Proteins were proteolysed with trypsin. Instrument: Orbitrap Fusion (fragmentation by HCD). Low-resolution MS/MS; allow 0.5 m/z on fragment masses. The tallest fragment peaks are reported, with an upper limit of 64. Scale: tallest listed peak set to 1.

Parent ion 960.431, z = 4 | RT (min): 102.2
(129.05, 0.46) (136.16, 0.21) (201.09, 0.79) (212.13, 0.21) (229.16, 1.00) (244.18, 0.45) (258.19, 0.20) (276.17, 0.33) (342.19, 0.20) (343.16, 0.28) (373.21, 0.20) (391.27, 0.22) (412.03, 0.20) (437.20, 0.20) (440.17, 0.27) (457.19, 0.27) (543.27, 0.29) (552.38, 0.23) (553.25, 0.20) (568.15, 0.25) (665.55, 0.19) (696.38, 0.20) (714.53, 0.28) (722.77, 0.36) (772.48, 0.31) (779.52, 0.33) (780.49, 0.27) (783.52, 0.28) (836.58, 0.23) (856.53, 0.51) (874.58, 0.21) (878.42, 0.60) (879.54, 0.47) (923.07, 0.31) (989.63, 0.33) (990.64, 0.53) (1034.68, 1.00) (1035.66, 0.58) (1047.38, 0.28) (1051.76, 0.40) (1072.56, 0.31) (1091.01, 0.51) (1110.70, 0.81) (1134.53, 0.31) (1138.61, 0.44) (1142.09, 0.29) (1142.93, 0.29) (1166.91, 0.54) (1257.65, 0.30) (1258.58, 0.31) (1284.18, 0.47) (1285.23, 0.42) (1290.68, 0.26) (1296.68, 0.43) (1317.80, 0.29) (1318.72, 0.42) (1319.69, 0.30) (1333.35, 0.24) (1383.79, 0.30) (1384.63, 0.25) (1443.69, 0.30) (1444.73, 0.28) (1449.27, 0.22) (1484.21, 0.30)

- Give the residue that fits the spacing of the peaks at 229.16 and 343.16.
  Between the peaks lies a gap of 114.00, matching asparagine (N), for which the residue mass is 114.04.

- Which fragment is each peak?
  * 129.05 = y1-H2O
* 136.16 = immonium Y
* 201.09 = a2
* 229.16 = b2
* 258.19 = y2-H2O
* 276.17 = y2
* 343.16 = b3
* 440.17 = b4-NH3
* 457.19 = b4
* 543.27 = y8(2+)
* 552.38 = y4
* 836.58 = y13(2+)
* 1034.68 = y17(2+)
* 1134.53 = b29(3+)
* 1257.65 = y10
* 1443.69 = y11
* 1444.73 = y11 iso1

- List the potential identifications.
  VENNLDWSLMCPHECPGLEEVWGDKFEELYEK
Match probability: 99%